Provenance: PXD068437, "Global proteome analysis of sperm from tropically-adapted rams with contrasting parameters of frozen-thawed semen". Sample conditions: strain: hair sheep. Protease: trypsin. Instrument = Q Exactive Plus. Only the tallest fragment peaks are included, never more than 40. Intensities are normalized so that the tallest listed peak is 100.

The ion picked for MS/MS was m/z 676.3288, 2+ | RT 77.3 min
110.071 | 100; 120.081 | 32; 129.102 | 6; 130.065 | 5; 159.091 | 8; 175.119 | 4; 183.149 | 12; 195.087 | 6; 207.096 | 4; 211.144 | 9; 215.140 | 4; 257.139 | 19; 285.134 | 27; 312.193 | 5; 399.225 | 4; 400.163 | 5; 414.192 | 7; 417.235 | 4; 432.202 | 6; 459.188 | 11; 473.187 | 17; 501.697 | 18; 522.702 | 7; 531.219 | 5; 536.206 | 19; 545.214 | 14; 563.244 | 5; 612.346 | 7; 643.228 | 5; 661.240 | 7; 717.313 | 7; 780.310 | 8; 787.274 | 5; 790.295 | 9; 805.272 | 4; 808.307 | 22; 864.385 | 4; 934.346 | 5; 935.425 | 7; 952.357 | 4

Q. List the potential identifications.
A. HFFMPGFAPLTS (0.99)

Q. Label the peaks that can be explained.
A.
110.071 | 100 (imm(H)); 120.081 | 32 (imm(F)); 129.102 | 6 (?); 130.065 | 5 (?); 159.091 | 8 (?); 175.119 | 4 (?); 183.149 | 12 (int PL-CO); 195.087 | 6 (?); 207.096 | 4 (y2); 211.144 | 9 (int PL); 215.140 | 4 (int LT); 257.139 | 19 (a2); 285.134 | 27 (b2); 312.193 | 5 (int PLT); 399.225 | 4 (y4-H2O); 400.163 | 5 (?); 414.192 | 7 (b3-H2O); 417.235 | 4 (y4); 432.202 | 6 (b3); 459.188 | 11 (?); 473.187 | 17 (?); 501.697 | 18 (?); 522.702 | 7 (?); 531.219 | 5 (?); 536.206 | 19 (?); 545.214 | 14 (?); 563.244 | 5 (b4); 612.346 | 7 (?); 643.228 | 5 (?); 661.240 | 7 (?); 717.313 | 7 (b6); 780.310 | 8 (?); 787.274 | 5 (?); 790.295 | 9 (?); 805.272 | 4 (?); 808.307 | 22 (?); 864.385 | 4 (b7); 934.346 | 5 (?); 935.425 | 7 (b8); 952.357 | 4 (?)

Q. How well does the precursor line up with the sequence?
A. The calculated m/z comes out at 676.3288, for an error of 0.0 ppm.

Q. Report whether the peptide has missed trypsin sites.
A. Missed cleavages: none.

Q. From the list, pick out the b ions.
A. b2, b3, b4, b6, b7 and b8.